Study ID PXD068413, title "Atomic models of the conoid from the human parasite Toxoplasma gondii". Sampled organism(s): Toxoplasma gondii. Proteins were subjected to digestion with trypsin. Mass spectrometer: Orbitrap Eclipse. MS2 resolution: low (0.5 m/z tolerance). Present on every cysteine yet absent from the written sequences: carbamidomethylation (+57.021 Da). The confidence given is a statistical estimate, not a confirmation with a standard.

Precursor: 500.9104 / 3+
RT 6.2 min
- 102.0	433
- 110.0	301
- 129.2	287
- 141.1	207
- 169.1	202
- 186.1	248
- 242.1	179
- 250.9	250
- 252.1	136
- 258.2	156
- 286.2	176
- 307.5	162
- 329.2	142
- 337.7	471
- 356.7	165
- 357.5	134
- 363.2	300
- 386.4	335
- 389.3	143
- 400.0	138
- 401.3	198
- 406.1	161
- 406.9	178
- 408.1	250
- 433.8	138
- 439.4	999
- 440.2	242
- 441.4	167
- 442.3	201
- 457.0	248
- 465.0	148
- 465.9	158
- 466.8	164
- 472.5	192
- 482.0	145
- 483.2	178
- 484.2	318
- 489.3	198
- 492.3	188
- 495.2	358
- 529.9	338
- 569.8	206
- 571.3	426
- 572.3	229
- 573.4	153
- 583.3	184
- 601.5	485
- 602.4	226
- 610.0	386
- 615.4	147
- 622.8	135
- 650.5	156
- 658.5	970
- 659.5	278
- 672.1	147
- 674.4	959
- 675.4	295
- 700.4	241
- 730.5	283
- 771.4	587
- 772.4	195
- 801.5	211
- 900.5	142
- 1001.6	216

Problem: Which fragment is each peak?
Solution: y3 +STR = 363.2 | y5 +AH = 571.3 | y5^2 = 286.2 | y6 +E = 700.4 | y7 +A = 771.4 | y7^2 = 386.4 | y8 +E = 900.5 | b6 = 601.5 | b7 +E = 730.5 | b8 +A = 801.5 | b8^2 = 401.3 | b9^2 +E = 465.9 | b11^2 +AH = 569.8 | b6-H2O = 583.3 | b9-H2O^2 = 457.0 | a1 = 129.2 | b5^2 or y4^2 = 250.9 | y2-H2O or y7^3 = 258.2 | b5-NH3 or y4-NH3 = 483.2 | b10-H2O^2 or y9-H2O^2 = 492.3 | y9 or b10 = 1001.6 | precursor-H2O^3 = 495.2 | imm(H) = 110.0 | b6 isotope = 602.4 | y7 isotope = 772.4

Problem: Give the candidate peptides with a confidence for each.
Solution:
* RASANTEAEAHSTR (confident)

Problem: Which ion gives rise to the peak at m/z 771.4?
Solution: m/z: 771.4 | Ion: y7 | Description: the last 7 residues (AEAHSTR), charge 1+

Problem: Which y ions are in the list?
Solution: y3, y5, y6, y7 and y8.